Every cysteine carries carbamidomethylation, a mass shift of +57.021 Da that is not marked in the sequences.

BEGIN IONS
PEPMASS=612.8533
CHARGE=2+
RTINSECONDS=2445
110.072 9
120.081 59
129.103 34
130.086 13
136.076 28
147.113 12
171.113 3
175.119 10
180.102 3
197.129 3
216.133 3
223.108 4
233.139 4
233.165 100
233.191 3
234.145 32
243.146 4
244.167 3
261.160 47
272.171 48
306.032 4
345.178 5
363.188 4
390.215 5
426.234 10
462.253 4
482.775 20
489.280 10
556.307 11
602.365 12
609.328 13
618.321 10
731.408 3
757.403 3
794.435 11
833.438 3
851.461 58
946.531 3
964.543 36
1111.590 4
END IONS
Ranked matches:
1. LFIGGKFVESK: firm, 99%
PTMs: none | Formula: C59H93N13O15 | Error: +0.5 ppm | Cleavages seen: 9 of 10 | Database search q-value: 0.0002 | Source protein: Methylmalonate-semialdehyde/malonate-semialdehyde dehydrogenase [acylating], mitochondrial (ALDH6A1, Q02252) | Location: 42-52 | Protein's organism: Homo sapiens | Measured neutral mass: 1223.692 Da | Order taken from the database: G5-K6
Annotated peaks: 147.113 (y1); 234.145 (y2); 363.188 (y3); 462.253 (y4); 609.328 (y5); 794.435 (y7); 851.461 (y8); 426.234 (y8++); 964.543 (y9); 482.775 (y9++); 556.307 (y10++); 261.160 (b2); 129.103 (y1-H2O); 130.086 (y1-NH3); 216.133 (y2-H2O); 345.178 (y3-H2O); 833.438 (y8-H2O); 946.531 (y9-H2O); 243.146 (b2-H2O); 233.165 (a2); 171.113 (internal IG); 390.215 (internal GGKF); 120.081 (immonium F)

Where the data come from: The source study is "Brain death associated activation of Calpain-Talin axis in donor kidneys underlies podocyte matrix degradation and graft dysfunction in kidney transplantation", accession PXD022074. Sample species: Homo sapiens. Proteins were subjected to digestion with trypsin. Spectrometer: Q Exactive HF.